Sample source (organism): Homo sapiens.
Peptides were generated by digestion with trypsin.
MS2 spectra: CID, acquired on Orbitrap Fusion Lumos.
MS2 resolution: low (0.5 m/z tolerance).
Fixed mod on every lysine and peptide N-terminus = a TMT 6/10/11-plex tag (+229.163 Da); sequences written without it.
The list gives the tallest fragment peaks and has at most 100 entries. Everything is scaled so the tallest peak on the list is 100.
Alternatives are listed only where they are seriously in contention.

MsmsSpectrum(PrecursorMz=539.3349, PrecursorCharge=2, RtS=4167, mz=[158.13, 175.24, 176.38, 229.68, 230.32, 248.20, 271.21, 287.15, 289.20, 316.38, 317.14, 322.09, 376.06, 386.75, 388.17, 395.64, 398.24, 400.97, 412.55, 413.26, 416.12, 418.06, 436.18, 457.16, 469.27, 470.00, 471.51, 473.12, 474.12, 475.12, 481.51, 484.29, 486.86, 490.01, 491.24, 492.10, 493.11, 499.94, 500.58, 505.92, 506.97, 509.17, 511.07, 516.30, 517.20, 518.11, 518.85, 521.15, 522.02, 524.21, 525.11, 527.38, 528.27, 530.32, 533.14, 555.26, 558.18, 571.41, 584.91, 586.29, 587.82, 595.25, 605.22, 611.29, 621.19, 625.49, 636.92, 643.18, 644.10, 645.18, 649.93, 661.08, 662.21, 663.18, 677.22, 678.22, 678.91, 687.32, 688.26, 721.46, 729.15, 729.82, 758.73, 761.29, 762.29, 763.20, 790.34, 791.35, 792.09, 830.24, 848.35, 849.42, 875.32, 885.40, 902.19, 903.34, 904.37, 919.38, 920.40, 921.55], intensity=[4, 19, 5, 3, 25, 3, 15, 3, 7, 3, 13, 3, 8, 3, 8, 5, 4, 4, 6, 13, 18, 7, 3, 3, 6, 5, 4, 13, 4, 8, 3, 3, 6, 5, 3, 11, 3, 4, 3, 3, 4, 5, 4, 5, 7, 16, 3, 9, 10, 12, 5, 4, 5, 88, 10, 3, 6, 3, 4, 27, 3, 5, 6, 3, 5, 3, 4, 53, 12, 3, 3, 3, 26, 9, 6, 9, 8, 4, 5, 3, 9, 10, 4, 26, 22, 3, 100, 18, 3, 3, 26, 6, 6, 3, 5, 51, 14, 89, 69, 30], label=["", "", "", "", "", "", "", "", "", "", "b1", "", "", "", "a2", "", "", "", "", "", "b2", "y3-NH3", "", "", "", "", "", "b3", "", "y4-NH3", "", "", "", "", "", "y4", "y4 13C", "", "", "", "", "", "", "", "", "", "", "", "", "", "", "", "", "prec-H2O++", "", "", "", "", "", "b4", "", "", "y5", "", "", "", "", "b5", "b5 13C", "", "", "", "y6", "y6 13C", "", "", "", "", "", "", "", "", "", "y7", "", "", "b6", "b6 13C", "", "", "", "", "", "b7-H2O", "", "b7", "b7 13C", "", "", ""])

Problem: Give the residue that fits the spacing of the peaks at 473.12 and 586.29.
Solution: That is a gap of 113.17, so it matches leucine or isoleucine (L/I) (residue mass 113.08).

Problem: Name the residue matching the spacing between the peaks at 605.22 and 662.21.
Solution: Gap of 56.99 observed, consistent with residue mass 57.02 for glycine (G).

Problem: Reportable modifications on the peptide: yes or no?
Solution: Modifications to report: none.

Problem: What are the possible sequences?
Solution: SVGLGFLR
Confidence: high, 99%

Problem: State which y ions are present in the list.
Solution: y4, y5, y6 and y7.

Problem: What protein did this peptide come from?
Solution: Protein LYRIC (MTDH, Q86UE4), residues 26 to 33.

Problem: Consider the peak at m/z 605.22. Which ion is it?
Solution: m/z 605.22 is due to y5, that is, the last 5 residues (LGFLR), charge 1+.